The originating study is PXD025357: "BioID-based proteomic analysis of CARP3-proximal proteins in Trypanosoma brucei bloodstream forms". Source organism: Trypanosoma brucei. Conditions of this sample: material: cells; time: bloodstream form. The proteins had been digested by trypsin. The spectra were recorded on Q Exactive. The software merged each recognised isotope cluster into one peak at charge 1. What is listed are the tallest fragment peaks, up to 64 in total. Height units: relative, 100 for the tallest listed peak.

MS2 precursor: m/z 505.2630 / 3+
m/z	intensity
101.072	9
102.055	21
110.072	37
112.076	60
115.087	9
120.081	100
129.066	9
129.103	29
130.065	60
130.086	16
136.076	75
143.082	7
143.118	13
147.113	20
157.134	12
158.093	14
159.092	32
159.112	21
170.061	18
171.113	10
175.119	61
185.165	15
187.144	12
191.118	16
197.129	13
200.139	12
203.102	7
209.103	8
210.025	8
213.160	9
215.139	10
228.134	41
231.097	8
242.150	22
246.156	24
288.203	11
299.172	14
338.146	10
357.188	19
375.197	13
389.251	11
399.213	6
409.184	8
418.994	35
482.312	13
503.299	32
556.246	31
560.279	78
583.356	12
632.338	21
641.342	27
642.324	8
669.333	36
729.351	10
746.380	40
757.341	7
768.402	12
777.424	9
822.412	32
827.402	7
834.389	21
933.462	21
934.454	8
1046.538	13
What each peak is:
ion	m/z
y1+ +R	175.119
y2+ +L	288.203
y3+ +T	389.251
y4+ +N	503.299
y5+ +E	632.338
y6+ +N	746.380
b5+	556.246
b6+ +L	669.333
b7+ +V	768.402
y1-NH3+	158.093
y6-NH3+	729.351
a2+	191.118
a6+	641.342
internal AHE	338.146
internal AAHE	409.184
E immonium	102.055
H immonium	110.072
F immonium	120.081
ID: FAAHELVNENTLR - very high
Modified residues: none
Elemental formula: C66H104N20O21
Mass error: -0.9 ppm
Protein: Ribosome biogenesis protein BOP1 homolog (Tb11.02.4620, Q384Z1)
Residues: 478-490
Stretches of unproven order: F1-E5